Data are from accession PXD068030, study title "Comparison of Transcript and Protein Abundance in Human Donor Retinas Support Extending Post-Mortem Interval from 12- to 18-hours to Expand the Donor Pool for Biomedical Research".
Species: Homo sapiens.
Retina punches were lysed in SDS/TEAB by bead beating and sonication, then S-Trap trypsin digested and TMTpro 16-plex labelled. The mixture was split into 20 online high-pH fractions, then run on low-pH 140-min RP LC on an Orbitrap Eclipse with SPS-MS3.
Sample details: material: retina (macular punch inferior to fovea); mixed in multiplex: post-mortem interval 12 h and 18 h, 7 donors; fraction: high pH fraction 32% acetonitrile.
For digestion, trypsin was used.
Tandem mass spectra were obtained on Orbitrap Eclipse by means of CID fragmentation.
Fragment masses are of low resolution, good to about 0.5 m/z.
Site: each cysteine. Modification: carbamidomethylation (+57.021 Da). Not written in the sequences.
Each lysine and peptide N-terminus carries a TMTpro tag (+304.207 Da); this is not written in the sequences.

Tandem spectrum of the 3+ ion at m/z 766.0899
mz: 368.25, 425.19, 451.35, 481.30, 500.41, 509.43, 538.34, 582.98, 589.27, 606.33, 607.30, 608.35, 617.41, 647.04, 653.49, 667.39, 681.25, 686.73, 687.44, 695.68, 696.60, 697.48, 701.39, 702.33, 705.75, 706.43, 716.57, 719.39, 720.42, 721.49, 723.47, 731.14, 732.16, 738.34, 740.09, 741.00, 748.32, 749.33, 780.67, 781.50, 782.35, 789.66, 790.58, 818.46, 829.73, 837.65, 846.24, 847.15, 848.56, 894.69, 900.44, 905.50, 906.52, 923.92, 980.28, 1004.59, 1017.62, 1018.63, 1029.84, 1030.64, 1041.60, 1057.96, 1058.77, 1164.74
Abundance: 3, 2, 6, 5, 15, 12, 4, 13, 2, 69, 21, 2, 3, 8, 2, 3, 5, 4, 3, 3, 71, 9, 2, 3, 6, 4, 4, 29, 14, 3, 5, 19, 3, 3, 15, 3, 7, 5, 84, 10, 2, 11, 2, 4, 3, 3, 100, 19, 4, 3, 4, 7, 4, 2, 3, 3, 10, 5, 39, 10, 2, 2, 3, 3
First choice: QALVDSVFQVSVLPGNVGY (confidence 99%)
Modifications: only the fixed ones | Molecular formula: C99[13C]7H167N23[15N]2O31 | Theoretical neutral mass: 2295.2435 Da | Intensity explained: 76% | Bond coverage: 11 of 18 | Source protein: Retinol-binding protein 3 (RBP3, P10745) | Residues: 423-441 | Organism: Homo sapiens | Measured neutral mass: 2295.248 Da | Termini: one end was not made by the enzyme
Explained peaks: 509.43 = b7(2+) or y5, 582.98 = b8(2+), 589.27 = y6-NH3, 606.33 = y6, 607.30 = y6 13C, 617.41 = b3, 647.04 = b9(2+), 696.60 = b10(2+), 701.39 = y7-H2O, 702.33 = y7-NH3, 716.57 = b4, 719.39 = y7, 720.42 = y7 13C, 731.14 = b11-H2O(2+), 740.09 = b11(2+), 780.67 = b12-H2O(2+), 789.66 = b12(2+), 818.46 = y8, 846.24 = b13(2+), 894.69 = b14(2+), 905.50 = y9, 906.52 = y9 13C, 1004.59 = y10, 1017.62 = b7, 1018.63 = b7 13C, 1029.84 = b17(2+), 1164.74 = b8